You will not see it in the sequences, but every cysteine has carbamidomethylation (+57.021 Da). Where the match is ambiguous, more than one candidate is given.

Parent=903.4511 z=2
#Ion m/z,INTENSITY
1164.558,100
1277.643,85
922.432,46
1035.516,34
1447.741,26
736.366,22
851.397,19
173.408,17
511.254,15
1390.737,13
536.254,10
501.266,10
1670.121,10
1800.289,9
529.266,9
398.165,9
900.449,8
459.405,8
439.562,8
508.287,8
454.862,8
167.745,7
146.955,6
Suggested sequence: GATEGLIEIADTVTEMR 99%
Formula: C75H128N20O29S
Monoisotopic mass: 1804.8877 Da
Explained intensity: 82%
Bond coverage: 9 of 16
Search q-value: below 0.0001
Protein match: Cob(I)yrinic acid a,c-diamide adenosyltransferase (cobO, A0A0D8FXZ1)
Residues: 139-155
Taxon: Ferrimicrobium acidiphilum
Measured neutral mass: 1804.888 Da
Order not fixed by the main ion series: G1-E4, T12-V13, T14-R17
Matched peaks: b5-H2O 398.165 | a6 501.266 | b6-H2O 511.254 | b6 529.266 | y4 536.254 | y6 736.366 | y7 851.397 | y8 922.432 | y9 1035.516 | y10 1164.558 | y11 1277.643 | y12 1390.737 | y13 1447.741

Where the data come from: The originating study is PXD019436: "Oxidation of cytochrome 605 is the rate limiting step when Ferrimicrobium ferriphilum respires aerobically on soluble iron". Species sampled: Ferrimicrobium acidiphilum DSM 19497. Experimental condition: strain: DSM 19497; material: cells. Digestion was done with trypsin. Precursors were fragmented using HCD; instrument: Orbitrap Fusion.